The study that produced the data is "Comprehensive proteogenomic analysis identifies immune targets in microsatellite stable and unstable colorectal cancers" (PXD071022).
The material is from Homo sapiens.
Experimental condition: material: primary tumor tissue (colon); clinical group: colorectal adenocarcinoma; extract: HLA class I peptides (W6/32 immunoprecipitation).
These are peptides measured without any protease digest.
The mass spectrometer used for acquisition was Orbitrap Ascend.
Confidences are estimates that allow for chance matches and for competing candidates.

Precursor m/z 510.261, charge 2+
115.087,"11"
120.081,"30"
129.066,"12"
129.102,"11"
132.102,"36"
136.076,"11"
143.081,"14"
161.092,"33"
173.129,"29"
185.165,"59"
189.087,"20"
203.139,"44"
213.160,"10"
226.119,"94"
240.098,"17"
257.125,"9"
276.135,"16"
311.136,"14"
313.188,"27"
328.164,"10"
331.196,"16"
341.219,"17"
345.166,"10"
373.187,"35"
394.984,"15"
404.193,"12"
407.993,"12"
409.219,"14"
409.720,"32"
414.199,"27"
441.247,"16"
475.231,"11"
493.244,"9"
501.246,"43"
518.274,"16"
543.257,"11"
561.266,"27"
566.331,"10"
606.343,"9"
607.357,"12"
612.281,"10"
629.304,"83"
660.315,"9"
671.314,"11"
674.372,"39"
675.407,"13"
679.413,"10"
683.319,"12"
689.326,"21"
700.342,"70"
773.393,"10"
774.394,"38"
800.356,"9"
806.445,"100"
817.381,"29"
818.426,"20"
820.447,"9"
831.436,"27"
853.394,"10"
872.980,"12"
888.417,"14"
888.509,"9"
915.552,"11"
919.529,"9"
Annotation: 132.102 is y1 +L, 203.139 is y2 +A, 331.196 is y3 +Q, 831.436 is y7, 189.087 is b2 +TS, 414.199 is b4 +PQ, 561.266 is b5 +F, 689.326 is b6 +Q, 817.381 is b7 +Q, 888.417 is b8 +A, 313.188 is y3-H2O, 441.247 is y4-H2O, 543.257 is b5-H2O, 671.314 is b6-H2O, 800.356 is b7-NH3, 161.092 is a2, 328.164 is internal-QQA, 373.187 is internal-PQF, 404.193 is internal-QFQ, 475.231 is internal-FQQA, 501.246 is internal-PQFQ, 629.304 is internal-PQFQQ, 700.342 is internal-PQFQQA, 120.081 is imm. F
Plausible peptides:
1) TSPQFQQAL, almost certain
Molecular formula: C45H70N12O15 | Monoisotopic mass: 1018.5084 Da | Cleavages seen: 6 of 8 | Source protein: Proteasomal ubiquitin receptor ADRM1 (ADRM1, Q16186) | Residues: 332-340 | Organism: Homo sapiens | Neutral mass: 1018.507 Da | Residues the ladder does not order: T1-S2, P3-Q4